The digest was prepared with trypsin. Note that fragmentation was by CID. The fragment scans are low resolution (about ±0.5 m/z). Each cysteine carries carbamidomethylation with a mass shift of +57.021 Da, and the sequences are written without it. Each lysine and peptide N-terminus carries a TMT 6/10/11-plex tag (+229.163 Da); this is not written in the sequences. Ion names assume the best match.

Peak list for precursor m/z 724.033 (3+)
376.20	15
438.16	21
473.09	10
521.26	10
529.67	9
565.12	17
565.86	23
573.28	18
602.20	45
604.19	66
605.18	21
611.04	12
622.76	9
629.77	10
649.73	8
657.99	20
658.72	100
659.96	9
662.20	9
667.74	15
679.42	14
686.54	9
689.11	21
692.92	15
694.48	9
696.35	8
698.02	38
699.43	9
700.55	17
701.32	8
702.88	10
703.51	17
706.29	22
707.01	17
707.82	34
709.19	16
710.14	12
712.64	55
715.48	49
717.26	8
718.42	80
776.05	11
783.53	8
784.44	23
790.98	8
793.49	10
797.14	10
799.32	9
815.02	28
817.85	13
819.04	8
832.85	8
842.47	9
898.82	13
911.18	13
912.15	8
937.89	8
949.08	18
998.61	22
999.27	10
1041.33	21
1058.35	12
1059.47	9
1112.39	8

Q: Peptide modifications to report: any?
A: No, none to report.

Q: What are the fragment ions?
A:
573.28 → y4
1058.35 → y8
529.67 → y8 2+
565.12 → y9 2+ +A
622.76 → y10 2+ +D
473.09 → b2 +WG
604.19 → b3 +M
1041.33 → b7
1112.39 → b8 +A
799.32 → b12 2+
949.08 → b14 2+ +WL
998.61 → b15 2+ +V
605.18 → b3 isotope
1059.47 → y8 isotope

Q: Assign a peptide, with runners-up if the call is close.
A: WGMPPQDAFNSHWLVR [0.99]

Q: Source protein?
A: Chromodomain-helicase-DNA-binding protein 5 (Chd5, A2A8L1), residues 1441 to 1456.

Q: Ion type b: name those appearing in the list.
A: b2, b3, b7, b8, b12, b14 and b15.

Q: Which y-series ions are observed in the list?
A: y4, y8, y9 and y10.

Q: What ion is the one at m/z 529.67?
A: For m/z 529.67, the assignment is y8 2+: the last 8 residues (FNSHWLVR), charge 2+.